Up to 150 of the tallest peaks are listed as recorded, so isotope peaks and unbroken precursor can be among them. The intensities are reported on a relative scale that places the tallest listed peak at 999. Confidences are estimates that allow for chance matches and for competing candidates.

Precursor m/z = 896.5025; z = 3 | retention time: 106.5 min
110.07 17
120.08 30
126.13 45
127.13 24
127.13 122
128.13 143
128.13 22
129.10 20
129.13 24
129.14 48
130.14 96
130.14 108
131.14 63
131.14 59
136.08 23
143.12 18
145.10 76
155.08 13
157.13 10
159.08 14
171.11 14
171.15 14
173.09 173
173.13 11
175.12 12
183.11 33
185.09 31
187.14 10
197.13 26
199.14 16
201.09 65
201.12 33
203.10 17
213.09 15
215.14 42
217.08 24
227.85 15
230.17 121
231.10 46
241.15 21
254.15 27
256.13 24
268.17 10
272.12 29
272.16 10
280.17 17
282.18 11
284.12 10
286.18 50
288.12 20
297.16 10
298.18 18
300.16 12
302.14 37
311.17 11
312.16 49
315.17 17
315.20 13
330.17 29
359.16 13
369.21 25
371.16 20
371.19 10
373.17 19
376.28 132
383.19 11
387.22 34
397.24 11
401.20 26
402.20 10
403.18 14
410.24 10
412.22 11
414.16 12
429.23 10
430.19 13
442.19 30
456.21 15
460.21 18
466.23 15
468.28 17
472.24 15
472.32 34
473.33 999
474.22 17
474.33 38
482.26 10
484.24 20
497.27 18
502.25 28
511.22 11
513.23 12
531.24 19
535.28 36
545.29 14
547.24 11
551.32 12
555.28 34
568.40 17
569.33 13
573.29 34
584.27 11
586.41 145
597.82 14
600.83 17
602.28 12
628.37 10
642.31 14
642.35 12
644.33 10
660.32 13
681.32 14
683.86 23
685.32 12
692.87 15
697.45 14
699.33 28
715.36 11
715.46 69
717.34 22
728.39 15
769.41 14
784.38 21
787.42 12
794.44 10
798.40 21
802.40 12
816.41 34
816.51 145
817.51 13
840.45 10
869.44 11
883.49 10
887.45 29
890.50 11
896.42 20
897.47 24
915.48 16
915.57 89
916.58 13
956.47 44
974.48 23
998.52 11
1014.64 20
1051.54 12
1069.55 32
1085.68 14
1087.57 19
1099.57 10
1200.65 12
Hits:
* TAITDASGVASLLTTAEAVVTEIPK[TMT6plex] - very high
Modifications: a TMT 6/10/11-plex tag on K25
Chemical formula: C115[13C]4H204N27[15N]O41
Precursor mass error: +0.5 ppm
Explained intensity: 80%
Bond coverage: 20 of 24
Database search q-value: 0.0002
Protein's organism: Drosophila melanogaster
Precursor neutral mass: 2686.486 Da
Residues whose order the peaks leave open: T1-A2, T14-E17
Identified fragments:
376.28  y1 +K[TMT6plex]
473.33  y2 +P
586.41  y3 +I
715.46  y4 +E
816.51  y5 +T
915.57  y6 +V
1014.64  y7 +V
1085.68  y8 +A
173.09  b2 +TA
286.18  b3 +I
387.22  b4 +T
502.25  b5 +D
573.29  b6 +A
660.32  b7 +S
717.34  b8 +G
816.41  b9 +V
887.45  b10 +A
974.48  b11 +S
1087.57  b12 +L
1200.65  b13 +L
568.40  y3-H2O
697.45  y4-H2O
155.08  b2-H2O
268.17  b3-H2O
369.21  b4-H2O
484.24  b5-H2O
555.28  b6-H2O
642.31  b7-H2O
699.33  b8-H2O
798.40  b9-H2O
869.44  b10-H2O
956.47  b11-H2O
1069.55  b12-H2O
145.10  a2
545.29  a6
890.50  prec-H2O^3
143.12  int VA-CO
159.08  int AS
171.11  int VA
171.15  int VV-CO
173.13  int SL-CO
183.11  int SL-H2O
185.09  int TT-H2O
187.14  int IT-CO
197.13  int IT-H2O
199.14  int VV
201.09  int AE
201.12  int SL
203.10  int TT
213.09  int TE-H2O
215.14  int IT
217.08  int TD
231.10  int TE
254.15  int ASL-H2O
272.12  int AEA
272.16  int ASL
284.12  int TAE-H2O
288.12  int TDA
300.16  int EAV
302.14  int TAE
312.16  int ITD-H2O
315.17  int ASGV
330.17  int ITD
371.19  int AEAV
373.17  int TAEA
401.20  int AITD
403.18  int TTAE
429.23  int VVTE
230.17  cleaved tag
126.13  tag reporter
127.13  tag reporter
127.13  tag reporter
128.13  tag reporter
128.13  tag reporter
129.13  tag reporter
129.14  tag reporter
130.14  tag reporter
130.14  tag reporter
131.14  tag reporter
131.14  tag reporter
474.33  y2 iso1
817.51  y5 iso1
916.58  y6 iso1

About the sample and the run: The material is from Drosophila melanogaster. Conditions of this sample: extract: iPOND streptavidin pull-down of EdU-labelled nascent chromatin; multiplexed conditions: EdU pulse and thymidine chase replicates. Protein digestion was performed with trypsin. Fragmentation type: HCD.